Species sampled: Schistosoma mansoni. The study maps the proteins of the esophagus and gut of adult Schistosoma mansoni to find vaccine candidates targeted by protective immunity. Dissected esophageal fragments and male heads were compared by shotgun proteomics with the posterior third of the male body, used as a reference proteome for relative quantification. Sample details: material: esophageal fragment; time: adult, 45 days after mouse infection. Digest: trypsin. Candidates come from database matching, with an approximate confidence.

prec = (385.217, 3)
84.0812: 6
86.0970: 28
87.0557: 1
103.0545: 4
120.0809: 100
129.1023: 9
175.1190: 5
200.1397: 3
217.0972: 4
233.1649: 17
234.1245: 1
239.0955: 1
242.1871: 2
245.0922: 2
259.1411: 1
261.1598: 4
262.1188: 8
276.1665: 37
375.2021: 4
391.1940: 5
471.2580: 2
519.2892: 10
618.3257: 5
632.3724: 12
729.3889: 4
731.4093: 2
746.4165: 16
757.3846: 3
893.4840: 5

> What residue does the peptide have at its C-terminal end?
R, arginine.

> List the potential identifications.
1. FLFNLKDTR - 99%

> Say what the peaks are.
* 84.0812 = imm(K-NH3)
* 86.0970 = imm(L/I)
* 87.0557 = imm(N)
* 120.0809 = imm(F)
* 175.1190 = y1
* 233.1649 = a2
* 234.1245 = FN-CO internal
* 242.1871 = LK internal
* 259.1411 = y2-NH3
* 261.1598 = b2
* 262.1188 = FN internal
* 276.1665 = y2
* 375.2021 = LFN internal
* 391.1940 = y3
* 471.2580 = NLKD internal
* 519.2892 = y4
* 618.3257 = b5-NH3
* 632.3724 = y5
* 729.3889 = y6-NH3
* 746.4165 = y6
* 893.4840 = y7

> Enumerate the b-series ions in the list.
b2.

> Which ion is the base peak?
You are looking at imm(F) at m/z 120.0809, which corresponds to the immonium ion of phenylalanine.